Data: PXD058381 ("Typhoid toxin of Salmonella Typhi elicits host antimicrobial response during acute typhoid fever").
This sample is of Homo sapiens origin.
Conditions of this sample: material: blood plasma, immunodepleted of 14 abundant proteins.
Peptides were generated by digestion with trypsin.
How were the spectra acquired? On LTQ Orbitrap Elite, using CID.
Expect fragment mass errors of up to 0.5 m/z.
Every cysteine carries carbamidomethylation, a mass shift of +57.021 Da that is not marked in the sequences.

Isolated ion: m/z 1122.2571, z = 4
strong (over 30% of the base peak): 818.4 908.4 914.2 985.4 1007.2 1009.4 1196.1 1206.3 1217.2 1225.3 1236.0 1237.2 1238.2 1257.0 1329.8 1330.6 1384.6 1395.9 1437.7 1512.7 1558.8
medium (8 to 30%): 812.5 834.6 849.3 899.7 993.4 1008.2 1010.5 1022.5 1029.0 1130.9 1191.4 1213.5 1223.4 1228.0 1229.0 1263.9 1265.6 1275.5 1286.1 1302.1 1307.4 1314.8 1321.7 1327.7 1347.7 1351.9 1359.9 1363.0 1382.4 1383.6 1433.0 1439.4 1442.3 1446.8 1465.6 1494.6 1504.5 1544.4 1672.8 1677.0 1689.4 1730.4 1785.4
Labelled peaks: 818.4 [b7], 908.4 [y8], 914.2 [b16++], 1007.2 [b17++], 1009.4 [y9], 1010.5 [y9 13C], 1130.9 [y20++], 1223.4 [y32+++ or y11], 1228.0 [b21++ or y22-H2O++], 1237.2 [y22++], 1257.0 [b22++], 1307.4 [b23++], 1327.7 [b12-NH3], 1383.6 [y12], 1384.6 [b36+++], 1395.9 [y24++], 1437.7 [b25++], 1494.6 [y13-H2O], 1512.7 [y13], 1558.8 [b14]
Likeliest peptide: RDTANLFPQTSLTLHMWPDTEGTFNVECLTTDHYTGGMK isolated at M+1
Assignment confidence: leaning, 75%
Next best: n/a
Neutral mass: 4484.999 Da (M+1 peak)